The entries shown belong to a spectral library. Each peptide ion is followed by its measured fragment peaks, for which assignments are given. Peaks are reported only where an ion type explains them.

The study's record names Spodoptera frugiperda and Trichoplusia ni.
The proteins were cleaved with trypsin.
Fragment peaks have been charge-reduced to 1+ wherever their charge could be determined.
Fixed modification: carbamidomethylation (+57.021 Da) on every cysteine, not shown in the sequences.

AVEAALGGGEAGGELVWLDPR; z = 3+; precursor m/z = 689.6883
143.118 / 4% [a2] | 159.092 / 13% [imm. W]
171.113 / 4% [b2] | 175.120 / 7% [y1]
244.095 / 2% [GGE internal] | 272.172 / 100% [y2]
300.156 / 6% [b3] | 371.197 / 6% [b4]
387.199 / 2% [y3] | 442.232 / 10% [b5]
500.286 / 3% [y4] | 555.310 / 3% [b6]
686.364 / 31% [y5] | 785.434 / 19% [y6]
898.522 / 7% [y7] | 1141.619 / 3% [y10]
1169.551 / 8% [b14]
Confidence: 99%

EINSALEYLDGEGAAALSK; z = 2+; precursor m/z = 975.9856
129.102 / 7% [y1-H2O] | 136.076 / 8% [imm. Y]
147.115 / 7% [y1] | 202.082 / 14% [NS internal]
215.139 / 43% [a2] | 225.123 / 10% [b2-H2O]
234.145 / 38% [y2] | 243.134 / 12% [b2]
273.119 / 34% [NSA internal] | 339.169 / 18% [b3-H2O]
347.230 / 14% [y3] | 357.178 / 10% [b3]
386.205 / 11% [INSA internal] | 418.264 / 35% [y4]
426.198 / 17% [b4-H2O] | 489.306 / 32% [y5]
497.234 / 46% [b5-H2O] | 515.247 / 17% [b5]
617.366 / 56% [y7] | 803.429 / 86% [y9]
918.452 / 69% [y10] | 1031.538 / 75% [y11]
1194.599 / 100% [y12] | 1323.645 / 48% [y13]
1436.733 / 32% [y14]
Confidence: 99%

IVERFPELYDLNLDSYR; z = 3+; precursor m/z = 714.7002
120.081 / 13% [imm. F] | 136.076 / 34% [imm. Y]
175.119 / 16% [y1] | 185.165 / 22% [a2]
213.160 / 13% [b2] | 251.103 / 5% [SY internal]
279.095 / 4% [YD internal] | 341.221 / 45% [LNL internal]
425.215 / 32% [y3] | 498.303 / 5% [b4]
540.242 / 35% [y4] | 645.371 / 6% [b5]
653.326 / 36% [y5] | 750.338 / 7% [y6-NH3]
767.369 / 64% [y6] | 871.468 / 100% [b7]
880.451 / 19% [y7] | 965.471 / 8% [y15++]
965.980 / 15% [y15++ isotope] | 995.479 / 63% [y8]
1147.606 / 5% [b9] | 1158.549 / 35% [y9]
1262.646 / 41% [b10] | 2028.997 / 20% [y16]
Confidence: 99%